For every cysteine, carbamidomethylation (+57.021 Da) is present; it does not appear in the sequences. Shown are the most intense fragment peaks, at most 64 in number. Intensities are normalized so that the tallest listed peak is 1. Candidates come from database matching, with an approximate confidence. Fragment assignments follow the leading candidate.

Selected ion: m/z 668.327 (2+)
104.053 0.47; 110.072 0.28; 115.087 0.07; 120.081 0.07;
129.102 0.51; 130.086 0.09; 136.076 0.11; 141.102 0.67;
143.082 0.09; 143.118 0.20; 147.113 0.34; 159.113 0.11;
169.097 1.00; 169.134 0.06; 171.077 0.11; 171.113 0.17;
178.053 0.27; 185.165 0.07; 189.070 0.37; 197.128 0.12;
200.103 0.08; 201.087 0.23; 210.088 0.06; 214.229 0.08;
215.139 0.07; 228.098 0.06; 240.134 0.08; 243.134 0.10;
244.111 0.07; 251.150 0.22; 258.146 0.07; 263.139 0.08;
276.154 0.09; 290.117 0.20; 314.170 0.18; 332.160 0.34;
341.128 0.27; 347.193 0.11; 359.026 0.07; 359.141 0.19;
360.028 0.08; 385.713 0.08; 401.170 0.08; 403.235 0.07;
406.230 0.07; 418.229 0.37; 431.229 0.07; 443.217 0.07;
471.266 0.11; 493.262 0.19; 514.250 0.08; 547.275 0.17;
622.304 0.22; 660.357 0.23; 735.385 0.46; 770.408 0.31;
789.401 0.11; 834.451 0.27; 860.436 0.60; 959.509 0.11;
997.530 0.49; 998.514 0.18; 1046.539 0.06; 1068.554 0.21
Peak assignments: none made
ID: no peptide assigned
Measured neutral mass: 1334.639 Da

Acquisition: Organism(s): Hyphomicrobium sp. MC8b. Sample conditions: strain: MC8b; material: cells; medium: mineral minimal medium; time: exponential phase; genome: PRJEB40967. Proteins were cut into peptides with trypsin. The instrument in this experiment was Q Exactive HF.